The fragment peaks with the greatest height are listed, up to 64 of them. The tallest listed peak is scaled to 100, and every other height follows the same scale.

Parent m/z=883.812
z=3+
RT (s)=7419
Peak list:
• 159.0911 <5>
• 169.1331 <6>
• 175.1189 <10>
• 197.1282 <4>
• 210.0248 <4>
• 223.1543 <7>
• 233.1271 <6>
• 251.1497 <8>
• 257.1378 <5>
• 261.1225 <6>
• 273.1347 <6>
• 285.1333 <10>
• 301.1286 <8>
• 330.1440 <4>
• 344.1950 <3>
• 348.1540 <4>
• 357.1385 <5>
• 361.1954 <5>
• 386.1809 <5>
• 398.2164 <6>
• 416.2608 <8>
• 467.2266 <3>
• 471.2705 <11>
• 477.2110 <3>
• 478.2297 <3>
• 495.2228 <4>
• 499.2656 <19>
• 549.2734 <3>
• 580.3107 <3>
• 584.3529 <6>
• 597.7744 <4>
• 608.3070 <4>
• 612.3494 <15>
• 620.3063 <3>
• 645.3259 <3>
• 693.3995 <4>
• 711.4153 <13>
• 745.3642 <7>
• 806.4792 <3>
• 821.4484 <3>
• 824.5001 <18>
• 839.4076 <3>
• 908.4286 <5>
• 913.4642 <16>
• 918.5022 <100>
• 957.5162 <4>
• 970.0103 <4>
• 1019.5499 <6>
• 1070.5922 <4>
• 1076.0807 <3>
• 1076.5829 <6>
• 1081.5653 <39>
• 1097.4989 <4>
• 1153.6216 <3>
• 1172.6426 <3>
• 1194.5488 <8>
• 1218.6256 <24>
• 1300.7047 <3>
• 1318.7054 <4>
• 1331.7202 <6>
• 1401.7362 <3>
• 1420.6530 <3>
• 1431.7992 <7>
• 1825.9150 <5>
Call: LTFHIVLPYSFLHYPYIEAAVR - high, 99%
Molecular formula: C131H189N29O30; Calculated mass: 2648.4155 Da; Explained intensity: 83%; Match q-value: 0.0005; Organism: Salmo salar; Precursor neutral mass: 2648.414 Da; Residues the ladder does not order: L1-H4, P8-F11, Y16-E18, A19-V21
Ions assigned: 175.1189 y1; 197.1282 b2-H2O; 223.1543 HI-CO internal; 233.1271 PY-CO internal; 251.1497 HI internal; 257.1378 FH-CO internal; 261.1225 PY internal; 273.1347 HY-CO internal; 285.1333 FH internal; 301.1286 HY internal; 330.1440 PYS-H2O internal; 344.1950 b3-H2O; 348.1540 PYS internal; 386.1809 TFH internal; 398.2164 FHI internal; 416.2608 y4; 471.2705 a4; 495.2228 PYSF internal; 499.2656 b4; 584.3529 a5; 608.3070 PYSFL internal; 612.3494 b5; 645.3259 PYIEAA internal; 693.3995 b6-H2O; 711.4153 b6; 745.3642 PYSFLH internal; 821.4484 y7; 824.5001 b7; 913.4642 y15++; 918.5022 y8; 970.0103 y16++; 1019.5499 y17++; 1076.0807 y18++; 1076.5829 y18++ iso1; 1081.5653 y9; 1218.6256 y10; 1300.7047 b11-H2O; 1318.7054 b11; 1331.7202 y11; 1431.7992 b12; 1825.9150 y15

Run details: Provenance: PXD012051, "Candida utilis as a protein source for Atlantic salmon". The sample comes from Salmo salar. Experimental condition: material: blood plasma. The digest was prepared with trypsin. MS used: Q Exactive.